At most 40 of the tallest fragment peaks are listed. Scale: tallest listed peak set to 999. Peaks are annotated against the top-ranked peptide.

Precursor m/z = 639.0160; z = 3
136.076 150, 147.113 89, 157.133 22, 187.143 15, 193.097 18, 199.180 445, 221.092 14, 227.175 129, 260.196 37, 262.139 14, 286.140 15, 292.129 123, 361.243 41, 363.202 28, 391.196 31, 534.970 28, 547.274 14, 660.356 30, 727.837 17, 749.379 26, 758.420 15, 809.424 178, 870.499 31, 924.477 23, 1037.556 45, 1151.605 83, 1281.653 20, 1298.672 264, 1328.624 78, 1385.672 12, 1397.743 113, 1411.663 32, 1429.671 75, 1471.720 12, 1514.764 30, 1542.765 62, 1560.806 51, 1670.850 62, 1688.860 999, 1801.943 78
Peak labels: 147.113 is y1; 260.196 is y2; 361.243 is y3; 924.477 is y7; 1037.556 is y8; 1151.605 is y9; 1298.672 is y10; 1397.743 is y11; 1560.806 is y12; 809.424 is y13^2+; 1688.860 is y14; 1801.943 is y15; 227.175 is b2; 1281.653 is y10-NH3; 1670.850 is y14-H2O; 199.180 is a2; 193.097 is internal GY-CO; 221.092 is internal GY; 292.129 is internal AGY; 391.196 is internal AGYV; 136.076 is Imm-Y
First choice: LIAGYVFNLDRYETIK
Confidence: firm, 99%
Calculated mass: 1914.0251 Da
Precursor error: +0.6 ppm
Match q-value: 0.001
Protein match: Type IX secretion system membrane protein PorP/SprF (Fjoh_3951, A5FCV6)
Location: 193-208
Species: Flavobacterium johnsoniae
Peptide ends: one end was not made by the enzyme
Order not fixed by the main ion series: D10-E13

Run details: The sample analysed here came from Flavobacterium johnsoniae. The study asks which PorP/SprF-like shuttle proteins recognize Type B C-terminal domains (CTDs) of type IX secretion substrates in Flavobacterium johnsoniae. Strains producing sfGFP fused to various CTDs, or periplasmic sfGFP as a control, were cross-linked and anti-GFP pull-downs were analysed by label-free quantitative proteomics, with three biological replicates each injected three times. Sample details: strain: CJ1827 (streptomycin-resistant derivative of ATCC 17061); material: cell lysate; medium: Casitone Yeast Extract (CYE); extract: anti-GFP co-immunoprecipitation after DSSO cross-linking. Protease: trypsin. Instrument of acquisition: Q Exactive Plus. The peak lists were processed by MaxQuant, which moves fragments of known charge to their 1+ m/z.